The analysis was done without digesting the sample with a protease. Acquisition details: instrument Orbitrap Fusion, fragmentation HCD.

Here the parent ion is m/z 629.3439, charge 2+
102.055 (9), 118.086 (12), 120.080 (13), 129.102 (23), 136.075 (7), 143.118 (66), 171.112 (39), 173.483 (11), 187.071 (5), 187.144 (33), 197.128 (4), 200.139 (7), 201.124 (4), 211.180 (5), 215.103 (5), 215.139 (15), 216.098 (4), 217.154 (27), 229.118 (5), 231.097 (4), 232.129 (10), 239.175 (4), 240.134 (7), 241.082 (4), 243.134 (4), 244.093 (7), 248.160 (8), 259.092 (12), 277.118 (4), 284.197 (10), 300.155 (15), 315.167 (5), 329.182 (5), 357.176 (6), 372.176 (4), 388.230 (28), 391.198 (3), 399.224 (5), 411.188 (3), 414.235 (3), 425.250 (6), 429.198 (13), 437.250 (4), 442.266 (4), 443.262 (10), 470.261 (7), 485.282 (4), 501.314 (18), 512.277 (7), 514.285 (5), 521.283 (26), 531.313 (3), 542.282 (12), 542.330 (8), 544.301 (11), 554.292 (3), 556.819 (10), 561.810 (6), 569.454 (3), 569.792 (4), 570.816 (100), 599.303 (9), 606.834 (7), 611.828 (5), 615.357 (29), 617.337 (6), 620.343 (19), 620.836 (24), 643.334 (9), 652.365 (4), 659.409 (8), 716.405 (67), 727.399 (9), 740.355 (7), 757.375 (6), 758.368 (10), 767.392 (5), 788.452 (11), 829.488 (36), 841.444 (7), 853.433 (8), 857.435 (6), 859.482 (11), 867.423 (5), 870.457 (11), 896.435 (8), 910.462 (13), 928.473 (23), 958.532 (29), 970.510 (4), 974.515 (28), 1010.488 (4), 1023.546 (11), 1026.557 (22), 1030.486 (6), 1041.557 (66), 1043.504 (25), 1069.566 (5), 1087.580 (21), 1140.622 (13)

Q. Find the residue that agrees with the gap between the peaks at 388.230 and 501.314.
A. Peak-to-peak difference 113.084; matches leucine or isoleucine (L/I), residue mass 113.084.

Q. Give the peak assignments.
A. 102.055: imm(E), 118.086: y1, 143.118: a2, 171.112: b2, 215.103: y2-NH3, 216.098: TN internal, 231.097: EE-CO internal, 232.129: y2, 241.082: EE-H2O internal, 243.134: LE internal, 259.092: EE internal, 300.155: b3, 329.182: LTN internal, 372.176: LEE internal, 388.230: y3, 411.188: b4-H2O, 429.198: b4, 442.266: LTNI internal, 485.282: TNIR internal, 501.314: y4, 514.285: a5, 542.282: b5, 615.357: y5, 620.343: parent-H2O++, 620.836: parent-NH3++, 643.334: b6, 716.405: y6, 757.375: b7, 829.488: y7, 853.433: b8-NH3, 870.457: b8, 958.532: y8, 1026.557: b9, 1069.566: y9-H2O, 1087.580: y9

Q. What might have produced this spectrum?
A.
1) GLEELTNIRNV, 99%
Likely interfering peptide: TLFEDAGYLKT [z=2] - 215.139: b2, 248.160: y2, 652.365: y6, 767.392: y7, 896.435: y8, 1010.488: b9, 1043.504: y9